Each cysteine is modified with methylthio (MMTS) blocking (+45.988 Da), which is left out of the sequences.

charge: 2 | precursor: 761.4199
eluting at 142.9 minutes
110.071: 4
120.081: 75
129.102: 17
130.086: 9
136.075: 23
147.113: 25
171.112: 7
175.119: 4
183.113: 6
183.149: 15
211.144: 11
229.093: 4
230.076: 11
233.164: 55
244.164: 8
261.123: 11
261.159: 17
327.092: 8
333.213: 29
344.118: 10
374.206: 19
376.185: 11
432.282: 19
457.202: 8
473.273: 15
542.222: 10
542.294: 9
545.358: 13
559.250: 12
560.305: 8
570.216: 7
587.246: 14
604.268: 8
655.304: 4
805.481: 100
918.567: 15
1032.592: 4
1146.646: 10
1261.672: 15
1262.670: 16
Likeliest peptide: LFDNNLPYLVSVK
Posterior probability: 99%
Other candidates: none
Modified residues: none
Formula: C72H112N16O20
Theoretical neutral mass: 1520.8239 Da
Mass error: +0.9 ppm
Explained intensity: 88%
Cleavages seen: 9 of 12
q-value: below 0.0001
Species: Saccharomyces cerevisiae
Observed mass: 1520.825 Da
Labelled peaks:
| m/z | ion |
|---|---|
| 120.08 | F immonium |
| 129.10 | y1-H2O |
| 130.09 | y1-NH3 |
| 136.08 | Y immonium |
| 147.11 | y1 |
| 183.15 | LP-CO internal |
| 211.14 | LP internal |
| 229.09 | NN internal |
| 230.08 | DN internal |
| 233.16 | a2 |
| 261.12 | PY internal |
| 261.16 | b2 |
| 333.21 | y3 |
| 344.12 | DNN internal |
| 374.21 | LPY internal |
| 376.19 | b3 |
| 432.28 | y4 |
| 457.20 | DNNL internal |
| 473.27 | PYLV internal |
| 545.36 | y5 |
| 560.31 | PYLVS internal |
| 587.25 | b5-NH3 |
| 604.27 | b5 |
| 805.48 | y7 |
| 918.57 | y8 |
| 1032.59 | y9 |
| 1146.65 | y10 |
| 1261.67 | y11 |
| 1262.67 | y11 isotope |

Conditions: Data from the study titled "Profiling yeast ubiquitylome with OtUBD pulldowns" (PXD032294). The sample was taken from Saccharomyces cerevisiae. Yeast grown in YPD to mid-log phase and lysed by cryogrinding with NEM. Lysate was native or urea-denatured, then pulled down with OtUBD or control resin and eluted with glycine pH 2.5. Proteins were MMTS-alkylated, trypsin-digested and analysed by LC-MS/MS on a Q Exactive. Experimental condition: material: whole cell lysate, affinity pulldown eluate; medium: YPD; time: mid-exponential phase. Protein digestion was performed with trypsin. Instrument | Q Exactive.